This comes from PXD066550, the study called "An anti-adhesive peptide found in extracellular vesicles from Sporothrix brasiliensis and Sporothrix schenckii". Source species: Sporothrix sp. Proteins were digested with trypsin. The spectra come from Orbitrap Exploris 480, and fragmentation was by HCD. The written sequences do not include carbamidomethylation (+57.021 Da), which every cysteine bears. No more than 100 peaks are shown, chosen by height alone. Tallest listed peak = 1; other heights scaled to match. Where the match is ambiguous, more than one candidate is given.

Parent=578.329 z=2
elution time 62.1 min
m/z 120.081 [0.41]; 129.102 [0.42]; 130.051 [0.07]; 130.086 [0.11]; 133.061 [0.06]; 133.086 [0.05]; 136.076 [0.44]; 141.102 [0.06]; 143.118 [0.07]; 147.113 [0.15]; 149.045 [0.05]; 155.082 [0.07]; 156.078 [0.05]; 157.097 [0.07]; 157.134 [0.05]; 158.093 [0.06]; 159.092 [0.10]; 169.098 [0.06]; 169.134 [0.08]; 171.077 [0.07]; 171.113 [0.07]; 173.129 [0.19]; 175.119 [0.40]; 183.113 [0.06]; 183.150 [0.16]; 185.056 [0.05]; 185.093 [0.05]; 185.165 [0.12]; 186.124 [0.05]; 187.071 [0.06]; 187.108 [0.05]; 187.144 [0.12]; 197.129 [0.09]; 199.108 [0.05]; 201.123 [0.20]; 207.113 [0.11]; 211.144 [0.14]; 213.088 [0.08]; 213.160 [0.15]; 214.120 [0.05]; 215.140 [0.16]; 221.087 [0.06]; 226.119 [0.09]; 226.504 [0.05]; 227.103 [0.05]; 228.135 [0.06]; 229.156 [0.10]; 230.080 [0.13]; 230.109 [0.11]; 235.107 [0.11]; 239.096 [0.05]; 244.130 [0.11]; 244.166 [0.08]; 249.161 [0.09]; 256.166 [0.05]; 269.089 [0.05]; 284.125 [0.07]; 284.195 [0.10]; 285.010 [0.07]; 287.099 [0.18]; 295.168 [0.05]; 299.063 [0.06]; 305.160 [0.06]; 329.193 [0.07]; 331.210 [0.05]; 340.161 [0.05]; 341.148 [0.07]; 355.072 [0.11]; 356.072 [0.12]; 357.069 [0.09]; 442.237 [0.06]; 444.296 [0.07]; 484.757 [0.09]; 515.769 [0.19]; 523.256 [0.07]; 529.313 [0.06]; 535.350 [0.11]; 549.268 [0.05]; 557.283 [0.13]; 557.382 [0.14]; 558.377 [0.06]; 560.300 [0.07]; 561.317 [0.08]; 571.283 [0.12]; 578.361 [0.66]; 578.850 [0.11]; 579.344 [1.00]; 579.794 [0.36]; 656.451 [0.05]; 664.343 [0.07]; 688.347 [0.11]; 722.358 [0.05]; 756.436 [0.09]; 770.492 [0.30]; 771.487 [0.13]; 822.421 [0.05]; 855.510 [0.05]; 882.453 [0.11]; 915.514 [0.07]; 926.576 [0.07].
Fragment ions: y1 (175.119), y3 (331.210), y4 (444.296), y5 (557.382), y6 (656.451), y7 (770.492), y9 (926.576), b2 (230.080), b3 (287.099), b9 (882.453), y1-NH3 (158.093), b3-H2O (269.089)
Candidate: DNGVNVIIGVR (0.99)
Modified residues: none; Elemental formula: C49H86N16O16; Theoretical neutral mass: 1154.6408 Da; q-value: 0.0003; Residues the ladder does not order: D1-N2